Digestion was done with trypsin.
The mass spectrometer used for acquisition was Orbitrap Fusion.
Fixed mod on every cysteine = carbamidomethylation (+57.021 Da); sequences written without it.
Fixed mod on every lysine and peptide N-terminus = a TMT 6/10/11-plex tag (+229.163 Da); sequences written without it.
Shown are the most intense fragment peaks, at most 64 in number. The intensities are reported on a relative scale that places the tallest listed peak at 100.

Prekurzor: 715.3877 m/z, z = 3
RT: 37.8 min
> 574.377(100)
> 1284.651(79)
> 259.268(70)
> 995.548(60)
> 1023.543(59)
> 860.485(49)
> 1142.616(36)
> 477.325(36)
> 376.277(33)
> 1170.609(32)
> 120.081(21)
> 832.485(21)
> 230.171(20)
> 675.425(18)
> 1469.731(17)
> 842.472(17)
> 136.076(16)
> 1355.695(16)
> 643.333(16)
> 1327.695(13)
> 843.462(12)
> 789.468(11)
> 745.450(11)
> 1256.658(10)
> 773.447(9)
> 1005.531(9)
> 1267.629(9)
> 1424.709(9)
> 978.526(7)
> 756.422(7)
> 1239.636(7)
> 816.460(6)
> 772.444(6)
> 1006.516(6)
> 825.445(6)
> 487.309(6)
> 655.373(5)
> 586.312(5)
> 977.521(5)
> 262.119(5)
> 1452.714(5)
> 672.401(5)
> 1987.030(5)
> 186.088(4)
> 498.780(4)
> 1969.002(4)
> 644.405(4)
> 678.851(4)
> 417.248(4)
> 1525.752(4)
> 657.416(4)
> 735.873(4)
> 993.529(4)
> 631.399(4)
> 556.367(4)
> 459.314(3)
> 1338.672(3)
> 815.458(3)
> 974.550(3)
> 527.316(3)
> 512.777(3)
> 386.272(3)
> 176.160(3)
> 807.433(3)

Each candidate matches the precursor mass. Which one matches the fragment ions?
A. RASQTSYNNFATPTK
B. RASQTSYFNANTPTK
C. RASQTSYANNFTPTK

(B)
For the b and y ions, the match counts are 10 for A, 15 for B and 10 for C.

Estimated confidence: 0.99
Annotation: 120.08 immonium F | 136.08 immonium Y | 186.09 int NA | 230.17 whole tag | 262.12 int FN | 376.28 y1 | 386.27 b1 | 459.31 y2-H2O | 477.33 y2 | 527.32 b3-NH3 | 556.37 y3-H2O | 574.38 y3 | 644.41 a4 | 655.37 b4-NH3 | 657.42 y4-H2O | 672.40 b4 | 675.43 y4 | 745.45 a5 | 756.42 b5-NH3 | 772.44 y5-NH3 | 773.45 b5 | 789.47 y5 | 832.49 a6 | 842.47 b6-H2O | 860.49 b6 | 974.55 y7 | 995.55 a7 | 1005.53 b7-H2O | 1006.52 b7-NH3 | 1023.54 b7 | 1142.62 a8 | 1170.61 b8 | 1256.66 a9 | 1267.63 b9-NH3 | 1284.65 b9 | 1327.70 a10 | 1338.67 b10-NH3 | 1355.70 b10 | 1452.71 b11-NH3 | 1469.73 b11